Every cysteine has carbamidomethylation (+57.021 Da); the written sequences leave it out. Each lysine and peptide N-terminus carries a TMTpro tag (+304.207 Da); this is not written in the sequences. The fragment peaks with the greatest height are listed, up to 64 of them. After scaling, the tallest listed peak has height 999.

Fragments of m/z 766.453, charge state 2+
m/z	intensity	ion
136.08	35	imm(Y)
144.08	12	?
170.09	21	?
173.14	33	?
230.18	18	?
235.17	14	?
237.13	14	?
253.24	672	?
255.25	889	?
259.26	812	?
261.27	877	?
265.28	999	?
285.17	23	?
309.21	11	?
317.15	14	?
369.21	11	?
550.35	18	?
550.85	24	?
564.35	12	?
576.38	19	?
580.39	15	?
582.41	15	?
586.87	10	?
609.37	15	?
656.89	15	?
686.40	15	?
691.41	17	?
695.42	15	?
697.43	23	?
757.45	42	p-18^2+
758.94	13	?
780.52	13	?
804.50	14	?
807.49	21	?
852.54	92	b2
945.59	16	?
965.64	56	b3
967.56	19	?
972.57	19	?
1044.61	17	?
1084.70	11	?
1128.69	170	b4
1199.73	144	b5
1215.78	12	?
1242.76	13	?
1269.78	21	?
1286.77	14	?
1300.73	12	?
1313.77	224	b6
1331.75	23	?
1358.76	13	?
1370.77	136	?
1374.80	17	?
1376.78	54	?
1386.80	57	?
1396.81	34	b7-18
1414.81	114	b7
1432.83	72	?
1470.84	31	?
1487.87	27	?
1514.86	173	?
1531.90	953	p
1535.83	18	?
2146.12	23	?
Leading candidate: KDLYANTV, likely, 75%; or anything else, unlikely, 25%
Precursor neutral mass: 1530.891 Da

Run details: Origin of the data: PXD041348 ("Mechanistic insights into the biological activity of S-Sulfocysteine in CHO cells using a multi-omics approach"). The biological source of the sample is Cricetulus griseus. Experimental condition: run type: fraction series; strain: CHO-K1 GS; material: cells; extract: tryptic peptides, high pH reversed-phase fraction; fraction: fraction 3. The enzyme used for digestion was trypsin. Acquisition was done on timsTOF Pro.